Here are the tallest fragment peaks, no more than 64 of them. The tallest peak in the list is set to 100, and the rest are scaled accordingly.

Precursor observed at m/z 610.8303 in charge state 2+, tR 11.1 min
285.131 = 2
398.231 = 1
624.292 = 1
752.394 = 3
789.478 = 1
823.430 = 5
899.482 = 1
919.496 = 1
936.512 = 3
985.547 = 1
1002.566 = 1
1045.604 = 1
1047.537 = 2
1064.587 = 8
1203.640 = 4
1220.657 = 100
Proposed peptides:
1. GVQIAKKYNAE | secure, 99%
Modified residues: none
Molecular formula: C54H89N15O17
Calculated monoisotopic mass: 1219.6561 Da
Mass error: -8.2 ppm
Source protein: Serine hydroxymethyltransferase (mel-32, P50432)
Position in protein: 453-463
Protein's organism: Caenorhabditis elegans
Order not shown by the fragments: G1-V2, K7-N9, A10-E11
Annotation: {"y5": 624.292, "y6": 752.394, "y7": 823.430, "y8-NH3": 919.496, "y8": 936.512, "b9-NH3": 985.547, "b9": 1002.566, "y9-NH3": 1047.537, "y9": 1064.587, "precursor": 1220.657}

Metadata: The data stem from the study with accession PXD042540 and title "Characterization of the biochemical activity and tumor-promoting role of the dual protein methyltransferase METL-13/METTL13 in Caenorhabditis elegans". This sample is of Caenorhabditis elegans origin. Protein digestion was performed with Glu-C.